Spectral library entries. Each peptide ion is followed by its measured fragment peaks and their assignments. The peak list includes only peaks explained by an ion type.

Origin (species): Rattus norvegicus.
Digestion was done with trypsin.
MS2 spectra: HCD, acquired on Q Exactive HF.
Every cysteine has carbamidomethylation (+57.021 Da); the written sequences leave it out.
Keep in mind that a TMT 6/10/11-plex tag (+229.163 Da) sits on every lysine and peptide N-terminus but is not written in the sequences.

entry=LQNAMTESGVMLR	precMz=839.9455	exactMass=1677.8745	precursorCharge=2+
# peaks
101.071 <8> Imm-Q
104.054 <8> Imm-M
158.093 <7> y1-17
175.119 <68> y1
230.171 <100> cleaved tag
271.178 <12> y2-17
315.260 <25> a1
343.255 <55> b1
402.216 <13> y3-17
471.315 <19> b2
585.358 <15> b3
656.401 <15> b4
662.366 <29> y6
787.434 <19> b5
791.422 <13> y7
830.938 <25> precursor-18^2+
831.434 <52> precursor-17^2+
892.466 <12> y8
1017.521 <18> b7
1023.495 <13> y9
1094.536 <13> y10
1161.575 <15> b9
1208.581 <21> y11
1260.643 <15> b10
1336.640 <31> y12
1391.678 <11> b11
1504.765 <11> b12
Probability: 99%

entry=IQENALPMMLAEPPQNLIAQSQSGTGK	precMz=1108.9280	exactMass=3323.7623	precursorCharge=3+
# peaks
229.101 <10> internal PM
230.170 <5> cleaved tag
323.173 <4> internal PPQ
360.143 <11> internal PMM
376.276 <7> y1
433.298 <10> y2
437.216 <7> internal PPQN
534.346 <5> y3
544.261 <5> internal PMMLA
550.301 <25> internal PPQNL
591.365 <5> y4
663.381 <13> internal PPQNLI
673.306 <7> internal PMMLAE
678.397 <11> y5
714.393 <6> b4
785.439 <22> b5
806.455 <8> y6
869.471 <5> y15-17^2+
877.985 <100> y15^2+
893.493 <20> y7
898.523 <92> b6
1021.541 <8> y8
1074.563 <4> y9-18
1092.587 <34> y9
1126.601 <13> b8
1205.667 <18> y10
1257.646 <13> b9
1370.725 <5> b10
1432.807 <4> y12
1441.762 <10> b11
1543.813 <4> y13-17
1570.818 <47> b12
1754.967 <23> y15
Probability: 99%

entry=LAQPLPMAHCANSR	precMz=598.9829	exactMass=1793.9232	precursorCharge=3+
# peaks
110.072 <35> Imm-H
175.119 <10> y1
230.171 <65> cleaved tag
372.663 <10> y6^2+
414.292 <16> b2
522.233 <16> y9^2+
542.351 <100> b3
607.262 <14> y5
744.315 <14> y6
752.491 <18> b5
815.354 <14> y7
1043.452 <53> y9
Probability: 99%